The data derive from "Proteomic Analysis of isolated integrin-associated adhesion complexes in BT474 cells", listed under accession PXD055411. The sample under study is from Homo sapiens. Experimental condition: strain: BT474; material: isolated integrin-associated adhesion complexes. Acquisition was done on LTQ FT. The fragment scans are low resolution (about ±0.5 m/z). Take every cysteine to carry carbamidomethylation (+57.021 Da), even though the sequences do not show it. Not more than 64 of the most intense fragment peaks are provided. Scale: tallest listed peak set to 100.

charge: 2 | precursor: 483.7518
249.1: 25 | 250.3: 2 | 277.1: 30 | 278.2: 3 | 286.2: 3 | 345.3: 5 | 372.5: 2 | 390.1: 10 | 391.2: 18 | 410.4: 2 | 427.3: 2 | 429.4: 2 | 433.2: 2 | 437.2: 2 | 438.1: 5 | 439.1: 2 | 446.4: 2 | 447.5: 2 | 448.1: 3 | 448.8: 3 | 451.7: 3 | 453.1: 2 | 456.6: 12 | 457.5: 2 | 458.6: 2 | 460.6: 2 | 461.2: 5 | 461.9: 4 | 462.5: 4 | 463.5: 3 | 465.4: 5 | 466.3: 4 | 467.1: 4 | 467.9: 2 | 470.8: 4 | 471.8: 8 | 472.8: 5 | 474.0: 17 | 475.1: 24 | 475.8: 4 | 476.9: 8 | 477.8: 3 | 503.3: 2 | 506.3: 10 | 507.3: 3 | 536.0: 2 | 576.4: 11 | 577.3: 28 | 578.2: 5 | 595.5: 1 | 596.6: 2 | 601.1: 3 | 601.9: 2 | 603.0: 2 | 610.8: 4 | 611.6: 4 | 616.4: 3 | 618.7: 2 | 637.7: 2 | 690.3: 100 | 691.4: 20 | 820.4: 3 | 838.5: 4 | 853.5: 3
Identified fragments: 249.1 -> a2; 277.1 -> b2 or y2-NH3; 390.1 -> b3; 391.2 -> y3; 461.2 -> b4; 475.1 -> parent-H2O 2+; 506.3 -> y4; 507.3 -> y4 iso1; 576.4 -> b5; 577.3 -> y5; 578.2 -> y5 iso1; 690.3 -> y6; 691.4 -> y6 iso1; 820.4 -> b7; 853.5 -> y7
Proposed sequence: LYLADPM(+15.99)K
Estimated confidence: tentative
Next best: LYLADP(+15.99)MK - tentative
Protein match: Signal recognition particle 9 kDa protein (SRP9, P49458)
Organism: Homo sapiens
Measured neutral mass: 965.489 Da